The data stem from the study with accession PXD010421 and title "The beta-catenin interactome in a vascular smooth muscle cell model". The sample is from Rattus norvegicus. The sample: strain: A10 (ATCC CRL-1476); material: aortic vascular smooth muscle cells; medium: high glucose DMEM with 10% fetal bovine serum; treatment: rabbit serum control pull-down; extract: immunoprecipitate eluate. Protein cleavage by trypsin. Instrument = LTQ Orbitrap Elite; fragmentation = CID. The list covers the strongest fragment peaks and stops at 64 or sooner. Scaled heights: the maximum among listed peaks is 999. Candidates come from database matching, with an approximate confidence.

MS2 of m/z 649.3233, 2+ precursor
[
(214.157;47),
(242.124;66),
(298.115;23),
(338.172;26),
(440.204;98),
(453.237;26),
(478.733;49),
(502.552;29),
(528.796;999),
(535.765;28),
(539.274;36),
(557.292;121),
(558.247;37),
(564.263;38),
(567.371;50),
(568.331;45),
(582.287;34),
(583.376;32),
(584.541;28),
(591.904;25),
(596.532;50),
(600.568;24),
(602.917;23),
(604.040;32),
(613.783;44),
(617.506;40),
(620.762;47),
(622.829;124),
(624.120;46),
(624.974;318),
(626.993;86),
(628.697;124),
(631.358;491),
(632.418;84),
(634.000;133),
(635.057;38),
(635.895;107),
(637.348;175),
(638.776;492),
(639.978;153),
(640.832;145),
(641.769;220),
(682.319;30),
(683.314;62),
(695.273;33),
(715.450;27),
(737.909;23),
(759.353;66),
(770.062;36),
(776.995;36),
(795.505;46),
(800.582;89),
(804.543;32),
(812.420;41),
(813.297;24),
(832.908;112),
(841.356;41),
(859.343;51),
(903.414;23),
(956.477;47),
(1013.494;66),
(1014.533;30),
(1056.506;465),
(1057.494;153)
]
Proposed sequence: (cam)-IAPAEGPDVSER
ID confidence: low
Also possible: none in contention
Peak labels:
a_2	214.157
b_5	539.274
y_11^2	564.263
prec-NH3^2	640.832
y_7	759.353
y_10	1056.506
y_10+i	1057.494